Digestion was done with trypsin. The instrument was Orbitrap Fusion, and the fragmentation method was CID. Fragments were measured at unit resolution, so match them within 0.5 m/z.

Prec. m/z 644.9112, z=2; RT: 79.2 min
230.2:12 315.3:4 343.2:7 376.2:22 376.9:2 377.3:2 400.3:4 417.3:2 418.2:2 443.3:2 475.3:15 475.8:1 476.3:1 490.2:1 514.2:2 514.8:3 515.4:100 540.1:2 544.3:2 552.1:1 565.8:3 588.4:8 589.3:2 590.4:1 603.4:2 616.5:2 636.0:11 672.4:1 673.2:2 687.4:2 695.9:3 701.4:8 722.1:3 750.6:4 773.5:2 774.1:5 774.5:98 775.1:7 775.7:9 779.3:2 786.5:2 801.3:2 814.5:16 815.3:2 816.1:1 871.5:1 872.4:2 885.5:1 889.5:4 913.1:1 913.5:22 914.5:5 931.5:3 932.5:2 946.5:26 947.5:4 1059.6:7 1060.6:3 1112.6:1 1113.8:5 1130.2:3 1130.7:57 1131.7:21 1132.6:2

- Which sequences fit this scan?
  #1 [TMT6plex]-IGDWLVK[TMT6plex]: 99%

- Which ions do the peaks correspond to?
  b3: 515.4
y4: 774.5
y6: 946.5
b6: 913.5
y1: 376.2
b5: 814.5
y2: 475.3
p-H2O++: 636.0
y3: 588.4
b4: 701.4
b1: 343.2
b6 isotope: 914.5
a1: 315.3
y5: 889.5
y6 isotope: 947.5
b2: 400.3
y3 isotope: 589.3
b5 isotope: 815.3

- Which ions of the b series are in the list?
  b1, b2, b3, b4, b5 and b6.

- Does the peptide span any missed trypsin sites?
  Missed sites: 0.

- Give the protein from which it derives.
  Galactofuranose-binding protein YtfQ (ytfQ, P39325), residues 137 to 143.